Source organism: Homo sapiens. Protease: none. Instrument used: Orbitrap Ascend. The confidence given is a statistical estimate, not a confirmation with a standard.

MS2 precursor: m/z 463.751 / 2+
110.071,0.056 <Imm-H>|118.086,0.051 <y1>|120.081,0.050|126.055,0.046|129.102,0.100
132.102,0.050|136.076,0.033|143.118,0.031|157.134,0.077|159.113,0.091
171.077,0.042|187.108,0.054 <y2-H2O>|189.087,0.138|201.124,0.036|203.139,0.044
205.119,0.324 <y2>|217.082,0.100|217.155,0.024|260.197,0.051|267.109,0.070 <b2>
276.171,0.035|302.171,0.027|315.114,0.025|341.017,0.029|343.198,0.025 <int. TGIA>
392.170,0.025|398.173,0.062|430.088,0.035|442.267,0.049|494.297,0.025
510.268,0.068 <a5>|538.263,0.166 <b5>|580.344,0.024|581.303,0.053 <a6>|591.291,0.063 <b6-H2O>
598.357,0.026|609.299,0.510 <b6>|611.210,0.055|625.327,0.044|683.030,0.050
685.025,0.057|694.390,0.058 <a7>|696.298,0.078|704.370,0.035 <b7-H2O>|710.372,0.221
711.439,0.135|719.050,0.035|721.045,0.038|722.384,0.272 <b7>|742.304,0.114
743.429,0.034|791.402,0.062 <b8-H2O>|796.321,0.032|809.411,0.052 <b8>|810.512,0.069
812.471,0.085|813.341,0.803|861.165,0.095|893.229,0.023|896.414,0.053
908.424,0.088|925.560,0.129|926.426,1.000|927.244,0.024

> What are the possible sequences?
HETGIAISV [99%]

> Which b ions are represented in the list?
b2, b5, b6, b7 and b8.